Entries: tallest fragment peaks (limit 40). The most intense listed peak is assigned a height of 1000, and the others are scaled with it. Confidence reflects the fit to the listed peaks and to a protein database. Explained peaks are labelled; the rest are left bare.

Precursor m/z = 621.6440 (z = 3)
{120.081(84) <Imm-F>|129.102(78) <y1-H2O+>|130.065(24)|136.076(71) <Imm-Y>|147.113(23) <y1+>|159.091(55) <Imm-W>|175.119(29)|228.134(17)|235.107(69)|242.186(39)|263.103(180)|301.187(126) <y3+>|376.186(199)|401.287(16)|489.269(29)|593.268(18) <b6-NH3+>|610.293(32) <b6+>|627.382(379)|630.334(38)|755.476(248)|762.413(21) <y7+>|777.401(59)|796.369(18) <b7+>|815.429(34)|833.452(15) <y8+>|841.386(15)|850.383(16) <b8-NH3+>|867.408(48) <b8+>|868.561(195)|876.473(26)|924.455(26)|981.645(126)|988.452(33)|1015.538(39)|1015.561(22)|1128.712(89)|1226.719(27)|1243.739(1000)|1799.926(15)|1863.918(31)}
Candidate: PVNNNAWAYATNFVPGK
Assignment confidence: 0.90
Also possible: none
Molecular formula: C86H123N23O24
Mass error: -0.5 ppm
Explained intensity: 17%
Bond coverage: 7 of 16
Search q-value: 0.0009
Cleavage: one end was not made by the enzyme
Stretches of unproven order: P1-A6, T11-V14, P15-G16

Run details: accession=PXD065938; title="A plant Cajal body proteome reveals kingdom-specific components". This sample is of Nicotiana benthamiana origin. Sample conditions: material: leaf nuclear fractions and isolated Cajal bodies; extract: fluorescence-activated sorted nuclei and particles, crosslink reversed; method: label-free, Orbitrap Exploris 480, top20 HCD; pooled peak list. Proteolysis: trypsin. Note that fragments of known charge are reported as if singly charged.